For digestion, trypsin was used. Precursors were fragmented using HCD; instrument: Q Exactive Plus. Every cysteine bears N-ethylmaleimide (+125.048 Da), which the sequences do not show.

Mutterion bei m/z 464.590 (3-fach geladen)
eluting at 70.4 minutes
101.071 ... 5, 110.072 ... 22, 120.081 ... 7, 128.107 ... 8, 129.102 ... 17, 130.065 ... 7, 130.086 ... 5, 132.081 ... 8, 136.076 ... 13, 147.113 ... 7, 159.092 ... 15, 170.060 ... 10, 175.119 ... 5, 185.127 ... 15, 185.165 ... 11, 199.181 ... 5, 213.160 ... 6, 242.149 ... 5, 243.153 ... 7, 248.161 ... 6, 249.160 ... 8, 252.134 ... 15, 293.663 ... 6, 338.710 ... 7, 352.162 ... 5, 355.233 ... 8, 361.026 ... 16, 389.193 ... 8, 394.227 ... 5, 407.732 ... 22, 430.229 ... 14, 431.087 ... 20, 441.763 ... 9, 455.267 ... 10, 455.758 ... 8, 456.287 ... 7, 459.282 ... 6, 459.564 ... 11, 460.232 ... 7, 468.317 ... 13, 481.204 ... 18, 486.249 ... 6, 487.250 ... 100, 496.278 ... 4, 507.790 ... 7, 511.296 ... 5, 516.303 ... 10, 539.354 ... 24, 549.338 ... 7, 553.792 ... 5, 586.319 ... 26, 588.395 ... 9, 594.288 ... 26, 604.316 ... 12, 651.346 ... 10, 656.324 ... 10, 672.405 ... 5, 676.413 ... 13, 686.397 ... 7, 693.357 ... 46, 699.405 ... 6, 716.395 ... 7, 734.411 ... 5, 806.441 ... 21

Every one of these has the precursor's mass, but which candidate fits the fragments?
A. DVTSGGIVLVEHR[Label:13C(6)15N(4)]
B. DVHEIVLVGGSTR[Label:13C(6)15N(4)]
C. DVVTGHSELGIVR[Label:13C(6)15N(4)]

B fits best. The counts of b and y ions that match are 2 for A, 13 for B and 2 for C.

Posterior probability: 0.99
Annotated peaks:
m/z 185.13: y(1)
m/z 430.23: y(4)
m/z 487.25: y(5)
m/z 586.32: y(6)
m/z 293.66: y(6)(2+)
m/z 699.41: y(7)
m/z 352.16: b(3)
m/z 481.20: b(4)
m/z 594.29: b(5)
m/z 693.36: b(6)
m/z 806.44: b(7)
m/z 553.79: b(11)(2+)
m/z 604.32: b(12)(2+)
m/z 185.17: int(IV-28)
m/z 213.16: int(IV)
m/z 110.07: H immonium